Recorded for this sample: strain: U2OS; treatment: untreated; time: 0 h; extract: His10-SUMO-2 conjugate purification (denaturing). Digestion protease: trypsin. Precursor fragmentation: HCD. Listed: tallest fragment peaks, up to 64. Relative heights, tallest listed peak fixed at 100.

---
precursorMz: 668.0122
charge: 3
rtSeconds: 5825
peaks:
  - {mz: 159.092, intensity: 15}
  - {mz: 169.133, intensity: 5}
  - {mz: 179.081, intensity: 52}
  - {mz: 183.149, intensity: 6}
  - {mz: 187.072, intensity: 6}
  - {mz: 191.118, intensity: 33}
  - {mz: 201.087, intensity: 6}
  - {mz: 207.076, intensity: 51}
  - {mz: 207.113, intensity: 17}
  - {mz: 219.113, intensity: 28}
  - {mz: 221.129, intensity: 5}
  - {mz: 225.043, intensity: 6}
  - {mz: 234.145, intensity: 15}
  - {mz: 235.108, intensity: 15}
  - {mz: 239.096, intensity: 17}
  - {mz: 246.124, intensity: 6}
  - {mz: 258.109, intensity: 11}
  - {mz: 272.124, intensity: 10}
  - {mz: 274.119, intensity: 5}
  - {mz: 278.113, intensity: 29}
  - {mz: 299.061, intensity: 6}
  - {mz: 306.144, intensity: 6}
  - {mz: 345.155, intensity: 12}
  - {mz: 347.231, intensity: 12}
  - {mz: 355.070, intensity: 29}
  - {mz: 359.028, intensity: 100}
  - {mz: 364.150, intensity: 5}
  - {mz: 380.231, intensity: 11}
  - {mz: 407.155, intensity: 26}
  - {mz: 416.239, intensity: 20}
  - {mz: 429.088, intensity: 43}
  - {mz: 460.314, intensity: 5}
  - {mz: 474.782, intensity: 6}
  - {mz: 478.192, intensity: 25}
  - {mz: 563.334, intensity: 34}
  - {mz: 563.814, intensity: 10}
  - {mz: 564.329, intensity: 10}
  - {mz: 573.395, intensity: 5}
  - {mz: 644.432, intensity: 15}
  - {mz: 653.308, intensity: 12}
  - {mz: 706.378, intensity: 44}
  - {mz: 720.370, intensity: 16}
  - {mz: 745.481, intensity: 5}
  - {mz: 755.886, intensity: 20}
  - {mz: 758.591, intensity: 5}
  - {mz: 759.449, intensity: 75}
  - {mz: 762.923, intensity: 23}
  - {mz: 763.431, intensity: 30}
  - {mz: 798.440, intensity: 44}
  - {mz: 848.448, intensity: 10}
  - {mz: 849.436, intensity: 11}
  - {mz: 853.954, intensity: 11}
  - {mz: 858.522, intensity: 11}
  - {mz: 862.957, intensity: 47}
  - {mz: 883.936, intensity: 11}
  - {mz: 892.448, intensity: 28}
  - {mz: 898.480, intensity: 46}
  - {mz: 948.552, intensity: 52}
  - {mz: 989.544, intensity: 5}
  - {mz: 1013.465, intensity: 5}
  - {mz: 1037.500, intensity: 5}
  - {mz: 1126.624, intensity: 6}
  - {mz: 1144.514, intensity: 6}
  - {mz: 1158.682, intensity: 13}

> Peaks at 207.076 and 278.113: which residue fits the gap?
Difference 71.037, in line with alanine (A) (residue mass 71.037).

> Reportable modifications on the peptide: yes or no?
Reportable modification: yes; carbamylation on the N-terminus.

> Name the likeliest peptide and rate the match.
(carb)-YAEALGLDHMVPVPYRK
ID confidence: 0.99
Lower-ranked matches: none

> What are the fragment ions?
m/z 179.081: a1
m/z 201.087: internal-AE
m/z 207.076: b1
m/z 272.124: internal-AEA
m/z 278.113: b2
m/z 380.231: y6++
m/z 407.155: b3
m/z 478.192: b4
m/z 563.334: y4
m/z 563.814: y9++
m/z 706.378: y12++
m/z 759.449: y6
m/z 762.923: y13++
m/z 763.431: y13++ isotope
m/z 798.440: y14++
m/z 853.954: y15-H2O++
m/z 858.522: y7
m/z 862.957: y15++
m/z 898.480: y16++
m/z 989.544: y8
m/z 1013.465: b9
m/z 1126.624: y9
m/z 1144.514: b10

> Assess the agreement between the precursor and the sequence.
m/z (calc) = 668.0120; error = +0.3 ppm.